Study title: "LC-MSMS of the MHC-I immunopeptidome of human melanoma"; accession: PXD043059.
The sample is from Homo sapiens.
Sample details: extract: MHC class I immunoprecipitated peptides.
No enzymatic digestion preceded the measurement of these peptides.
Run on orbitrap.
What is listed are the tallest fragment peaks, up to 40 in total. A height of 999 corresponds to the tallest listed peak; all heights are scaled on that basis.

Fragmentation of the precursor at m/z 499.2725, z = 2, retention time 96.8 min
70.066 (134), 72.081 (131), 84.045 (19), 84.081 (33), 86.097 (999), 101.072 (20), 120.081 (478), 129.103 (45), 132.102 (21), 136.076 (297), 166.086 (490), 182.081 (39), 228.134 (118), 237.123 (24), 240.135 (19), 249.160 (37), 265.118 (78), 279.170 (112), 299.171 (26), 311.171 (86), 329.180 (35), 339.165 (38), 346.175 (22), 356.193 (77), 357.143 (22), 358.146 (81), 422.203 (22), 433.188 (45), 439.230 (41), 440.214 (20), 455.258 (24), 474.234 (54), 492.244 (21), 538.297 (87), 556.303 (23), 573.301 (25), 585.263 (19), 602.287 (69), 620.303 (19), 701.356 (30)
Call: VQAGVTYLF
P(correct): 0.99
Modified residues: none; Chemical formula: C48H72N10O13; Calculated mass: 996.5280 Da; Matched intensity: 78%; Backbone bonds with an ion: 7 of 8; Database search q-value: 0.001; Protein match: BOS complex subunit TMEM147 (TMEM147, Q9BVK8); Residues: 36-44; Protein's organism: Homo sapiens; Precursor neutral mass: 996.530 Da
Annotation: {"72.081": "V immonium", "84.045": "Q-NH3 immonium", "86.097": "L/I immonium", "101.072": "Q immonium", "120.081": "F immonium", "136.076": "Y immonium", "166.086": "y1", "228.134": "b2", "237.123": "internal TY-CO", "265.118": "internal TY", "279.170": "y2", "299.171": "b3", "329.180": "internal AGVT", "339.165": "b4-NH3", "356.193": "b4", "455.258": "b5", "538.297": "b6-H2O", "556.303": "b6", "701.356": "b7-H2O"}